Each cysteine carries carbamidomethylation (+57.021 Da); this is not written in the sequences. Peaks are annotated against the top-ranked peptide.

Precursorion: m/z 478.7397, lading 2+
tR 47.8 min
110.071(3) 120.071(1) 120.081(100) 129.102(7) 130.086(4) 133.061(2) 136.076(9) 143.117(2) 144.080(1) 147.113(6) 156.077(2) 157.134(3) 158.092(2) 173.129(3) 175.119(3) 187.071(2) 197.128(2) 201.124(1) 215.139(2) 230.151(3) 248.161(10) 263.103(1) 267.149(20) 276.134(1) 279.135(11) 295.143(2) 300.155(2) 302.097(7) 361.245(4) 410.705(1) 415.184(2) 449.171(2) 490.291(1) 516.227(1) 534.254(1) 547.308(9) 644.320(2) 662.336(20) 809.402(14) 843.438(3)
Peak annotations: 147.113: y1 +K, 248.161: y2 +T, 361.245: y3 +L, 490.291: y4 +E, 547.308: y5 +G, 662.336: y6 +D, 809.402: y7 +F, 295.143: b2 +FF, 129.102: y1-H2O, 130.086: y1-NH3, 230.151: y2-H2O, 644.320: y6-H2O, 267.149: a2, 187.071: int(GE), 197.128: int(LT-H2O), 215.139: int(LT), 263.103: int(FD), 300.155: int(GEL), 302.097: int(DGE), 415.184: int(DGEL), 120.081: Imm-F
What it could be: {"FFDGELTK": "confident"}
Modified residues: none; Molecular formula: C45H65N9O14; Calculated monoisotopic mass: 955.4651 Da; Protein match: Glucosamine-6-phosphate deaminase 1 (GNPDA1, P46926); Taxon: Homo sapiens

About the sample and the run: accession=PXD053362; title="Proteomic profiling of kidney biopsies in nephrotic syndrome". The biological source of the sample is Homo sapiens. Digestion of the proteins employed trypsin. The instrument was Orbitrap Exploris 480, and the fragmentation method was HCD.